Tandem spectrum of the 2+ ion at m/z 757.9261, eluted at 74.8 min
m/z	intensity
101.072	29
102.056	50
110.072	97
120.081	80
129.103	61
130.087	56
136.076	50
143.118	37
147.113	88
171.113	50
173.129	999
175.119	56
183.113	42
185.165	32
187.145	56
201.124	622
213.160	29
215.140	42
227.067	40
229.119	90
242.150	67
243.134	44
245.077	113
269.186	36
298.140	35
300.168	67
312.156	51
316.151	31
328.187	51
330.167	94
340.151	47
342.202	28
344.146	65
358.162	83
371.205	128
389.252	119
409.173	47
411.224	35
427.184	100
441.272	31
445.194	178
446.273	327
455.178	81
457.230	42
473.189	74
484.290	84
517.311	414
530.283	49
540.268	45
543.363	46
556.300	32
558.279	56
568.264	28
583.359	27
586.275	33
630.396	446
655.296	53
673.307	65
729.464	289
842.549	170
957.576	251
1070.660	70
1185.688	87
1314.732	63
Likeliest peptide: SLEDLDLVIAGK(gg)K - 0.99
Intensity explained: 87%
Cleavages seen: 11 of 12
Protein match: AT-rich interactive domain-containing protein 5B (ARID5B, Q14865)
Protein positions: 1015-1027
Protein's organism: Homo sapiens
Identified fragments: 102.056: imm. E, 129.103: y1-H2O, 130.087: y1-NH3, 147.113: y1, 173.129: a2, 183.113: b2-H2O, 185.165: int LV-CO, 201.124: b2, 213.160: int LV, 215.140: int LE-CO, 227.067: int ED-H2O, 229.119: int DL, 242.150: int IAG, 243.134: int LE, 245.077: int ED, 300.168: int GK(gg), 312.156: b3-H2O, 328.187: int DLV, 330.167: b3, 340.151: int LED-H2O, 342.202: int LDL, 344.146: int DLD, 358.162: int LED, 371.205: int AGK(gg), 389.252: y2, 427.184: b4-H2O, 441.272: int LDLV, 445.194: b4, 446.273: y3, 457.230: int DLDL, 473.189: int EDLD, 484.290: int IAGK(gg), 517.311: y4, 530.283: a5, 540.268: b5-H2O, 558.279: b5, 630.396: y5, 655.296: b6-H2O, 673.307: b6, 729.464: y6, 842.549: y7, 957.576: y8, 1070.660: y9, 1185.688: y10, 1314.732: y11

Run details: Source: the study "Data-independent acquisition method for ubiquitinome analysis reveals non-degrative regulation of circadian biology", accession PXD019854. Sample source (organism): Homo sapiens. Sample conditions: strain: U2OS; material: cells; treatment: MG132 (proteasome inhibitor); dose: 10 µM; time: 4 h; medium: DMEM with 10% fetal bovine serum; extract: diGly (K-ε-GG) antibody enrichment; fraction: pool P1. Proteolysis: trypsin. Instrument = Q Exactive; fragmentation = HCD.